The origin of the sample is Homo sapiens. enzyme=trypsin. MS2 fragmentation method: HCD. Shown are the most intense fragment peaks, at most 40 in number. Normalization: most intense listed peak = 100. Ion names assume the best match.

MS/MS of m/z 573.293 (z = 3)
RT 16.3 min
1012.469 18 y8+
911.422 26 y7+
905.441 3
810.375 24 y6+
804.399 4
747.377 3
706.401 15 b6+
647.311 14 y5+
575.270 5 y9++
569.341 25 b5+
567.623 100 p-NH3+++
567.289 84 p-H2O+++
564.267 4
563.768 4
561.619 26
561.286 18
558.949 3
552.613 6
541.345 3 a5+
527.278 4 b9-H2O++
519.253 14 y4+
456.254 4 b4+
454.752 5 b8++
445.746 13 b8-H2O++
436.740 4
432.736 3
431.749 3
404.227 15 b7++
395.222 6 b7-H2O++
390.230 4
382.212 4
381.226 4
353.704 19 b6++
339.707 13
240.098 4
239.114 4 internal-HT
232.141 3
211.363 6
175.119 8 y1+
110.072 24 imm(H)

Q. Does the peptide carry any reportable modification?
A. No, nothing to report.

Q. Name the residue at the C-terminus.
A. Residue: arginine (R).

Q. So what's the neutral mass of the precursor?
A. The m/z less the proton mass (1.00728), all multiplied by 3, is 1716.857 Da.

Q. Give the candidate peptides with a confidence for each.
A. AREVLHTTYQSQER
Probability correct: 99%
Alternatives: -

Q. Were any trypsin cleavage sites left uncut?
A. Yes; the enzyme missed 1, after R2.

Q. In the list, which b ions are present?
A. b4, b5, b6, b7 and b8.

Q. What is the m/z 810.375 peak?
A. Peak at m/z 810.375, assigned y6+: the last 6 residues (YQSQER), charge 1+.

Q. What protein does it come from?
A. Nuclear prelamin A recognition factor (NARF, Q9UHQ1), residues 434 to 447.